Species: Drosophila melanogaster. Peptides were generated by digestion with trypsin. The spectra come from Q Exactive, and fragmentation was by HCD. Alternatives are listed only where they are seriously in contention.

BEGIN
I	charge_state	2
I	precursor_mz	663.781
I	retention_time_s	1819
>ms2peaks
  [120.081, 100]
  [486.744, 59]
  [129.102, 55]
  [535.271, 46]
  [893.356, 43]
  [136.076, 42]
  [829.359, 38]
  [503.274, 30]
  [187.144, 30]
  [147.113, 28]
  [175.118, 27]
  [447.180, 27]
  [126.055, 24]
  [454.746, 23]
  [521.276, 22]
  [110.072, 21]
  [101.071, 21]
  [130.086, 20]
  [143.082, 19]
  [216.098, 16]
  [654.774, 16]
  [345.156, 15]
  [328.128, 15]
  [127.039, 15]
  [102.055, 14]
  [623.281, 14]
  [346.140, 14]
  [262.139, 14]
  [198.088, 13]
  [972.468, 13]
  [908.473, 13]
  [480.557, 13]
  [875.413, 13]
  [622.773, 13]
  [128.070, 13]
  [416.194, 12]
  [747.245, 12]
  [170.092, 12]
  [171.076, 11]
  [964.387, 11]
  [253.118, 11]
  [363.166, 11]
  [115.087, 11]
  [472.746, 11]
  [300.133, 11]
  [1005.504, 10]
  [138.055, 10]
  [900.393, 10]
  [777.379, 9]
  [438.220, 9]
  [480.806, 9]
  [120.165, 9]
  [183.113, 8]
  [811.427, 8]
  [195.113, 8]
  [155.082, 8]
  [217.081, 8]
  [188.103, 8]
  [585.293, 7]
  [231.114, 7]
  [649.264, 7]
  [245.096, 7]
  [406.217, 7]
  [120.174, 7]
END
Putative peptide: QSFAPM(ox)EEEDK - 0.99
Chemical formula: C55H83N13O23S
Theoretical neutral mass: 1325.5445 Da
Cleavages seen: 6 of 10
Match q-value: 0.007
Species: Drosophila melanogaster
Measured neutral mass: 1325.547 Da
Residues the ladder does not order: Q1-S2, P5-M6
Assigned peaks: y1 (147.113); y2 (262.139); y5 (649.264); y7 (893.356); y7^2 (447.180); y8 (964.387); b2 (216.098); b3 (363.166); y1-H2O (129.102); y1-NH3 (130.086); y7-CH4SO (829.359); y8-CH4SO (900.393); b2-H2O (198.088); b3-H2O (345.156); b3-NH3 (346.140); b4-H2O (416.194); a1 (101.071); a2 (188.103); precursor-H2O^2 (654.774); int PM(ox)EEED (747.245); imm E (102.055); imm F (120.081)